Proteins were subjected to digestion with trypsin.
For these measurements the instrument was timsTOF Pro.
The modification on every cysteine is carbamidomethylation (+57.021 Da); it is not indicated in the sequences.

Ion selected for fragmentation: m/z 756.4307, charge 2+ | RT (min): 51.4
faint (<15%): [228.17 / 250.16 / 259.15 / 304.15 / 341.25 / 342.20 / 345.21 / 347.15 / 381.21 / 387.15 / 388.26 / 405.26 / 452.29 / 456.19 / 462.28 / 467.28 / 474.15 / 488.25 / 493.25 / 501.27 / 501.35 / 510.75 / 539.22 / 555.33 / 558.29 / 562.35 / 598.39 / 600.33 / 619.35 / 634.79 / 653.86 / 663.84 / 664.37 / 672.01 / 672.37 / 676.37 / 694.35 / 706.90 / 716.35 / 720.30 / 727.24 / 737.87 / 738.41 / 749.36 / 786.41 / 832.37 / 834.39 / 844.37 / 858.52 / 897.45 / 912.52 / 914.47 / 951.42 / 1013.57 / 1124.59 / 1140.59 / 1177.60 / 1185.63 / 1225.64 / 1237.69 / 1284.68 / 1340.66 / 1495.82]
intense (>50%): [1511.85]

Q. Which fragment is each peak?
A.
* 1511.85 = precursor
* 914.47 = b8
* 1185.63 = y10
* 598.39 = y5
* 786.41 = b7
* 912.52 = y7
* 1284.68 = y11
* 897.45 = b8-NH3
* 1013.57 = y8
* 619.35 = b11^2
* 1124.59 = b10
* 452.29 = internal QPLL
* 501.35 = y4
* 706.90 = y12^2
* 388.26 = y3
* 1237.69 = b11
* 600.33 = b6
* 228.17 = b2

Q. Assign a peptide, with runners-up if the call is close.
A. VKVDGTWQPLLQK
Conf.: 99%